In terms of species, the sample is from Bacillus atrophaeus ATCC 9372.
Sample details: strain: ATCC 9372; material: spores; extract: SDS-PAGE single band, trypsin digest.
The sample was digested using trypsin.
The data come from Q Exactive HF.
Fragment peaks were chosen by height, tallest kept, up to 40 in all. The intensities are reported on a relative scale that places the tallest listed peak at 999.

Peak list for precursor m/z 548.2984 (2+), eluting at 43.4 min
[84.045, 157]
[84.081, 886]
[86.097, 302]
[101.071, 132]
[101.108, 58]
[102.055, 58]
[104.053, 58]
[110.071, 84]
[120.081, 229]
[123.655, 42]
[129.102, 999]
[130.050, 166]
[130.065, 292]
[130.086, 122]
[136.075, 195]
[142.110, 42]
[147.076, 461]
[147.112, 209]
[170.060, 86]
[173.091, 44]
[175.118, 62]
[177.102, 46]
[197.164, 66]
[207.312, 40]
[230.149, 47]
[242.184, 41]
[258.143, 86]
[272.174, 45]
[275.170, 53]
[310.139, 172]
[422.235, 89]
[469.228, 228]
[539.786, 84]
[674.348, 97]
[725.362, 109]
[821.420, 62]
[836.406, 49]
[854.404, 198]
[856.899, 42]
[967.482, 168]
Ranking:
1. KLETAMFQK (0.99)
Monoisotopic mass: 1094.5794 Da; Mass error: +2.6 ppm; Bonds covered: 6 of 8; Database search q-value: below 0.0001; Taxon: Bacillus atrophaeus; Observed mass: 1094.582 Da; Residues the ladder does not order: T4-M6
Peak labels:
129.10 y1-H2O+
84.08 immonium K-NH3
86.10 immonium L/I
120.08 immonium F
147.11 y1+
854.40 y7+
967.48 y8+
84.05 immonium E-H2O
101.07 immonium Q
130.09 y1-NH3+
725.36 y6+
674.35 b6+
422.24 y3+
258.14 y2-NH3+
539.79 p-NH3++
821.42 b7+
101.11 a1+
104.05 immonium M
102.06 immonium E
275.17 y2+
836.41 y7-H2O+
242.18 b2+